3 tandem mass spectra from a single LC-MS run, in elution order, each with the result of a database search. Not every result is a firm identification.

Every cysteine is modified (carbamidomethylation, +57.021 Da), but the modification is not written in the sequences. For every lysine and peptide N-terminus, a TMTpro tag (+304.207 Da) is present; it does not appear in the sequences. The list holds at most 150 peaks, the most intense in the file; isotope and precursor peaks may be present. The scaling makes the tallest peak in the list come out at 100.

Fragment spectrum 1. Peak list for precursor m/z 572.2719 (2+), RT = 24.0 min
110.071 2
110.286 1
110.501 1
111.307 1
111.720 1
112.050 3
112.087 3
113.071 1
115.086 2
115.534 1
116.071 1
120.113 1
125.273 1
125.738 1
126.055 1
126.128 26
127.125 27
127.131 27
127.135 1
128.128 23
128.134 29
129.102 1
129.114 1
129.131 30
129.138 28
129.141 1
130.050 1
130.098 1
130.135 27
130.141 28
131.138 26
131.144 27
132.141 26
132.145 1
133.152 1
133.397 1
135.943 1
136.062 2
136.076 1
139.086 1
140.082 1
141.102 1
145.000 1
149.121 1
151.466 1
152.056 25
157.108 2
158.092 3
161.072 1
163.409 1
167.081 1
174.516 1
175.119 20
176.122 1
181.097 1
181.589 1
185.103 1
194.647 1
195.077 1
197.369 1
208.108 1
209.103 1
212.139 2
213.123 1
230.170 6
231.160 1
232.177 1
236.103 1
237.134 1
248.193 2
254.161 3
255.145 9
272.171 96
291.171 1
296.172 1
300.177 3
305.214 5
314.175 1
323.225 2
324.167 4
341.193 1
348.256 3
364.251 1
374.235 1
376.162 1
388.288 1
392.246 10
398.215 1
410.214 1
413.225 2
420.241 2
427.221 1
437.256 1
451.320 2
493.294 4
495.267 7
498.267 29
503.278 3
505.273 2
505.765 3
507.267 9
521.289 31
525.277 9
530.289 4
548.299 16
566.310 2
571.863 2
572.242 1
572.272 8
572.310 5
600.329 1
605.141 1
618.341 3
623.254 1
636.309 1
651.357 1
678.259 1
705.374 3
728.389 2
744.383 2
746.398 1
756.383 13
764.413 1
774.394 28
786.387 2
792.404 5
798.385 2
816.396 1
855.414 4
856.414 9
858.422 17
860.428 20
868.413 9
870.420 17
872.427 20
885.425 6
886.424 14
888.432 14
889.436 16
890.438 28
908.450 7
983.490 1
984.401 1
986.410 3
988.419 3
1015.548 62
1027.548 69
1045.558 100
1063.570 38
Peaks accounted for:
Imm-R-NH3: 112.087
reporter: 126.128
reporter: 127.125
reporter: 127.131
reporter: 127.135
reporter: 128.128
reporter: 128.134
Imm-R: 129.114
reporter: 129.131
reporter: 129.138
reporter: 129.141
reporter: 130.135
reporter: 130.141
reporter: 131.138
reporter: 131.144
reporter: 132.141
reporter: 132.145
reporter: 133.152
y1-H2O: 157.108
y1-NH3: 158.092
y1: 175.119
y1 isotope: 176.122
y2-H2O: 254.161
y2-NH3: 255.145
y2: 272.171
whole tag: 305.214
y3-H3PO4: 341.193
a1: 364.251
b1: 392.246
a2: 493.294
b2-H2O: 503.278
b2: 521.289
y5-H3PO4: 525.277
precursor++: 572.272
b3-H2O: 600.329
b3: 618.341
y5: 623.254
b4: 705.374
b5-H3PO4: 774.394
Candidate peptides: {"SEPSS(+79.97)PR": "99%"}
Monoisotopic mass: 1142.5294 Da
Error: -0.1 ppm
Share of listed intensity explained: 46%

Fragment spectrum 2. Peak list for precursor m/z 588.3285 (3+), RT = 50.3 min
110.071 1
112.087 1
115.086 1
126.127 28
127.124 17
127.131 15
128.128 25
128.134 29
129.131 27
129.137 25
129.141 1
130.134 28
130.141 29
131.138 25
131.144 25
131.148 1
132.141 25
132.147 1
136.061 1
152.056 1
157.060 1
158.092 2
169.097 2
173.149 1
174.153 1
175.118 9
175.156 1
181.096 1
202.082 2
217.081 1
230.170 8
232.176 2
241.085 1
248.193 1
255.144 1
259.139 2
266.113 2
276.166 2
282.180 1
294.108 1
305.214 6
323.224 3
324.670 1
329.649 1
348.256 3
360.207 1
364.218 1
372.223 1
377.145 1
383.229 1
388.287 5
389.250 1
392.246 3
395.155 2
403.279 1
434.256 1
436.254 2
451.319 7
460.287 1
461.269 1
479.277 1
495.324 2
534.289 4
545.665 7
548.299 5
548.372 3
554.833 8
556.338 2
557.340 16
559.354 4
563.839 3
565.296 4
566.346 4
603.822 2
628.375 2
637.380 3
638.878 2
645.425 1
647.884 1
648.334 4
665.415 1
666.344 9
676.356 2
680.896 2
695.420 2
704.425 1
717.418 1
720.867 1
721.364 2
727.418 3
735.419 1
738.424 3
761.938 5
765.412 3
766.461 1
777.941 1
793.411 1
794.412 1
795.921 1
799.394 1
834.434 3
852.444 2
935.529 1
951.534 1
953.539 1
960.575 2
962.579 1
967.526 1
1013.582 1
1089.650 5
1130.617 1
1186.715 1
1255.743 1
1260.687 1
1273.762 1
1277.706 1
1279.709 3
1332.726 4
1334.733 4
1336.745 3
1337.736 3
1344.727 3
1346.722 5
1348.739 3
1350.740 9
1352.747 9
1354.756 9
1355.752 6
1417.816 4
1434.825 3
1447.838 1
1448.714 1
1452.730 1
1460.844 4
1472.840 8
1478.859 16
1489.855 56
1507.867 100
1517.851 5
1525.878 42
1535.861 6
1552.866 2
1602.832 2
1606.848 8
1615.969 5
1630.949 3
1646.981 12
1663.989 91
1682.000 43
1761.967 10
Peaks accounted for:
Imm-R-NH3: 112.087
reporter: 126.127
reporter: 127.124
reporter: 127.131
reporter: 128.128
reporter: 128.134
reporter: 129.131
reporter: 129.137
reporter: 129.141
reporter: 130.134
reporter: 130.141
reporter: 131.138
reporter: 131.144
reporter: 131.148
reporter: 132.141
reporter: 132.147
y1-NH3: 158.092
y1: 175.118
y2-NH3: 259.139
y2: 276.166
whole tag: 305.214
y3-NH3: 372.223
y3: 389.250
b1: 392.246
y4: 460.287
b2-H2O: 461.269
b2: 479.277
y6++: 495.324
b3-H3PO4: 548.299
b5-H3PO4++: 554.833
y5: 557.340
y7++: 559.354
b5++: 603.822
y9-H3PO4++: 637.380
b7-H3PO4++: 638.878
b4-H3PO4: 676.356
b8-H3PO4++: 695.420
y8-H3PO4: 1186.715
y9-H3PO4: 1273.762
Candidate peptides: {"SSS(+79.97)QKPALTR": "85%", "other": "15%"}
Monoisotopic mass: 1761.9635 Da
Error: +0.1 ppm
Share of listed intensity explained: 37%

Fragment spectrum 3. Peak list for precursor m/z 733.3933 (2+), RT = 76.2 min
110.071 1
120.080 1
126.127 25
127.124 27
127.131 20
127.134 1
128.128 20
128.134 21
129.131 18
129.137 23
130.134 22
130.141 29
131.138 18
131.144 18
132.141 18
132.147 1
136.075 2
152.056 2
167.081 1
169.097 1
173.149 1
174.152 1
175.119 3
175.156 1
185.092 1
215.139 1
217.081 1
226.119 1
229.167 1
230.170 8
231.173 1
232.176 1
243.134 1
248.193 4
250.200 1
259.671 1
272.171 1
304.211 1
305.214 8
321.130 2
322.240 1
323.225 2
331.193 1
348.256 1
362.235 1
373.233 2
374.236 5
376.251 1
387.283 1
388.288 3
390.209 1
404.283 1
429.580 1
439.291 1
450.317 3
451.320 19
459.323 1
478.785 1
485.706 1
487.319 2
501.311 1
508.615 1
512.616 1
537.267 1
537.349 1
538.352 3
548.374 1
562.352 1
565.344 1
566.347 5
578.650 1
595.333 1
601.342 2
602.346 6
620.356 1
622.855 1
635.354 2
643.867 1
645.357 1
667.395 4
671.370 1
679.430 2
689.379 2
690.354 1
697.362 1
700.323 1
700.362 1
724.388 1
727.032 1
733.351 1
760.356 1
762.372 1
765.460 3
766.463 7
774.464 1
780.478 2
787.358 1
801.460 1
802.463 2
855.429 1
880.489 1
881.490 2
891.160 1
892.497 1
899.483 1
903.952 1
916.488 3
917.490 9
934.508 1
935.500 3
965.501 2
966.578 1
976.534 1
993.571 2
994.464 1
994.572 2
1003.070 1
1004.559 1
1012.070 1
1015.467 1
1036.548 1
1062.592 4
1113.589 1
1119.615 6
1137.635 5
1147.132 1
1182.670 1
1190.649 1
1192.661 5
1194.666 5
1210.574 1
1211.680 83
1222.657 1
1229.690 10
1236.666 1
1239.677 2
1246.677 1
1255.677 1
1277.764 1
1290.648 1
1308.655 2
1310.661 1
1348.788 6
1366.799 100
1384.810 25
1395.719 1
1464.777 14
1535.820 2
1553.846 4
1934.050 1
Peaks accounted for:
reporter: 126.127
reporter: 127.124
reporter: 127.131
reporter: 127.134
reporter: 128.128
reporter: 128.134
reporter: 129.131
reporter: 129.137
reporter: 130.134
reporter: 130.141
reporter: 131.138
reporter: 131.144
reporter: 132.141
reporter: 132.147
whole tag: 305.214
y1: 451.320
b2-H3PO4: 487.319
y2: 566.347
b3-H3PO4: 602.346
y3: 679.430
b4-H3PO4: 689.379
b3: 700.323
precursor-H2O++: 724.388
y4: 766.463
b4: 787.358
b5-H3PO4: 802.463
y5: 881.490
b6-H3PO4: 917.490
y6: 994.572
b6: 1015.467
Candidate peptides: {"S(+79.97)LDSLDK": "65%", "S(+79.97)LDSIDK": "20%"}
The I/L forms fit the peaks equally well.

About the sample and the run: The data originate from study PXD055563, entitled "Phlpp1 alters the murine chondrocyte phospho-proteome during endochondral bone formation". Material from Mus musculus was analysed. The sample: material: chondrocytes; extract: phosphopeptide enriched (Fe-NTA); fraction: 04. Digestion: trypsin. Mass spectrometer: Orbitrap Fusion Lumos.